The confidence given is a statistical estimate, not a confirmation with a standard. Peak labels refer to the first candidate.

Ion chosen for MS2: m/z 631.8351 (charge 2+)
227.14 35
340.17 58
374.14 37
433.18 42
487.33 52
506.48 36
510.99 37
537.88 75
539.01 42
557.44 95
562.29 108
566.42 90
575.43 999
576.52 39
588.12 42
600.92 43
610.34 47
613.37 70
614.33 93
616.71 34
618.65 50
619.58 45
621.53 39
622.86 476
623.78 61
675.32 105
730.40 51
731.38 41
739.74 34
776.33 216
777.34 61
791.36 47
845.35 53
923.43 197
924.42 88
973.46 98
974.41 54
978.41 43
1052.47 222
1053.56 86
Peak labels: 575.43 y10 2+; 622.86 precursor-H2O 2+; 1052.47 y9; 776.33 y7; 923.43 y8; 562.29 y5; 675.32 y6; 566.42 y10-H2O 2+; 924.42 y8 M+1; 1053.56 y9 M+1; 777.34 y7 M+1; 340.17 b3; 487.33 b4; 588.12 b5; 433.18 y4
Leading candidate: LPEFTLEQSAK
Posterior probability: 99%
Modified residues: none
Formula: C57H91N13O19
Backbone bonds with an ion: 7 of 10
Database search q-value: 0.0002
From protein: Beta-glucosidase (KP509_24G003600, A0A8T2RU61)
Protein positions: 351-361
Neutral mass: 1261.656 Da

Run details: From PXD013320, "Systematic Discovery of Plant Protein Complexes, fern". The sample was sourced from Ceratopteris richardii. Experimental condition: run type: fraction series; material: frond extract; extract: native extract, size exclusion chromatography. enzyme=trypsin. Run on Orbitrap Fusion. The fragment scans are low resolution (about ±0.5 m/z).